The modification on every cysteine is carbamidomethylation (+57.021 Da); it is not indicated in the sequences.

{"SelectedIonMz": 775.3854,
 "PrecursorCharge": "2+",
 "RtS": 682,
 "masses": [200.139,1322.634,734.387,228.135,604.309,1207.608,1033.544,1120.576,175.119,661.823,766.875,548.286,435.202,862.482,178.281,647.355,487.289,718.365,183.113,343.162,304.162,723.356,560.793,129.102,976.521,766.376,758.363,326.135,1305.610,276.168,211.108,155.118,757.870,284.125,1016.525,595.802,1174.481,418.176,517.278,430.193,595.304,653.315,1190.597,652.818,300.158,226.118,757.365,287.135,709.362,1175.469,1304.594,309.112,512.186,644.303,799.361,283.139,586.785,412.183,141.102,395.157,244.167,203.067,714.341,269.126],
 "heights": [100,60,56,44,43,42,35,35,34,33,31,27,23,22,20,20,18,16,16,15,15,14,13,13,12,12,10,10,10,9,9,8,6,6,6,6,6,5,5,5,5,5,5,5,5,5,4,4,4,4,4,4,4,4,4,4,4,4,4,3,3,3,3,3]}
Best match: NLDSSGNKSVLMER [confident, 99%]
Calculated monoisotopic mass: 1548.7566 Da
Bond coverage: 13 of 13
From protein: Scaffold attachment factor B1 (Safb, D3YXK2)
Residues: 47-60
Order not shown by the fragments: none
Peaks accounted for: {"a2+": 200.14, "y12+": 1322.63, "y6+": 734.39, "b2+": 228.14, "y11++": 604.31, "y11+": 1207.61, "y9+": 1033.54, "y10+": 1120.58, "y1+": 175.12, "y12++": 661.82, "prec-NH3++": 766.88, "y4+": 548.29, "y3+": 435.20, "y7+": 862.48, "y5+": 647.36, "y13++": 718.37, "b3+": 343.16, "y2+": 304.16, "y10++": 560.79, "y8+": 976.52, "prec-H2O++": 766.38, "b3-NH3+": 326.14, "y12-NH3+": 1305.61, "b2-NH3+": 211.11, "y9-NH3+": 1016.53, "y11-NH3++": 595.80, "y3-NH3+": 418.18, "y9++": 517.28, "b4+": 430.19, "y11-H2O++": 595.30, "y12-NH3++": 653.32, "y12-H2O++": 652.82, "y2-NH3+": 287.14, "y13-H2O++": 709.36, "b8-NH3+": 799.36, "b4-H2O+": 412.18, "internal DS": 203.07}

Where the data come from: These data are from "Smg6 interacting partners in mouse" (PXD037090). The sample was taken from Mus musculus. The sample: material: chromatoid body from testis; genotype: control (Smg6 floxed, Ngn3-Cre negative); extract: DDX4 immunoprecipitation (chromatoid body isolation). The proteins had been digested by trypsin. For these measurements the instrument was LTQ Orbitrap Elite and fragmentation was done by HCD.